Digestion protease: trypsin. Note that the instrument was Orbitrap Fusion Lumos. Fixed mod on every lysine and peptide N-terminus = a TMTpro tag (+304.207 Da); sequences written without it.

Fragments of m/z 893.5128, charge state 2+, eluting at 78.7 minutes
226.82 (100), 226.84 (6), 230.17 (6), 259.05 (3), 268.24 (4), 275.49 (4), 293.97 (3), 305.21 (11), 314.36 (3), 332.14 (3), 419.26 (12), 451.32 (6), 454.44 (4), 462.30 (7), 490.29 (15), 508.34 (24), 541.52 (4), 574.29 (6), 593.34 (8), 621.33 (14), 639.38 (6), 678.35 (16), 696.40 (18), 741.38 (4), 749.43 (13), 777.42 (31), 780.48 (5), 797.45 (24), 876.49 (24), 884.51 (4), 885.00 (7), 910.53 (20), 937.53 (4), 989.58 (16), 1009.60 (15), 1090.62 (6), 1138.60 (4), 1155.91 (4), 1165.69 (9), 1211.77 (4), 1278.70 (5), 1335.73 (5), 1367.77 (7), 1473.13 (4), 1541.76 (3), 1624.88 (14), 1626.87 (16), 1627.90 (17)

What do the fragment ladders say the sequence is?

The precursor is at m/z 893.5128, its charge is 2+, and its neutral mass is 1785.011 Da.

The y ions, taken from the C-terminus, build up from water plus a proton (19.018):
y1 451.32: +432.30 = K(+304.21)
y2 508.34: +57.02 = G
y3 639.38: +131.04 = M
y4 696.40: +57.02 = G
y5 797.45: +101.05 = T
y6 910.53: +113.08 = L/I
y7 1009.60: +99.07 = V
y(n) 1165.69: +156.09 = a gap that may be R, or G + V (this step gives no order)
y(n) 1367.77: +202.08 = a gap that may be A + M, or C + V, or T + T (this step gives no order)
MH+ minus the last y ion: 418.25 = N with the terminal +304.21

b series, N-terminal end first, starting from the mass of a proton (1.007):
b1 419.26: +418.25 = N with the terminal +304.21
b2 490.29: +71.03 = A
b3 621.33: +131.04 = M
b4 678.35: +57.02 = G
b5 777.42: +99.07 = V
b6 876.49: +99.07 = V
b7 989.58: +113.09 = L/I
b8 1090.62: +101.04 = T

The peptide matched here is NAMGVVLTGMGK; its mass is calculated as 1785.014 Da. The ladders do not distinguish L from I.

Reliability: secure
Fragment annotation: 305.21 intact tag, 419.26 b1, 451.32 y1, 462.30 a2, 490.29 b2, 508.34 y2, 593.34 a3, 621.33 b3, 639.38 y3, 678.35 b4, 696.40 y4, 749.43 a5, 777.42 b5, 797.45 y5, 876.49 b6, 884.51 precursor-H2O++, 885.00 precursor-NH3++, 910.53 y6, 989.58 b7, 1009.60 y7, 1090.62 b8, 1165.69 y9, 1367.77 y11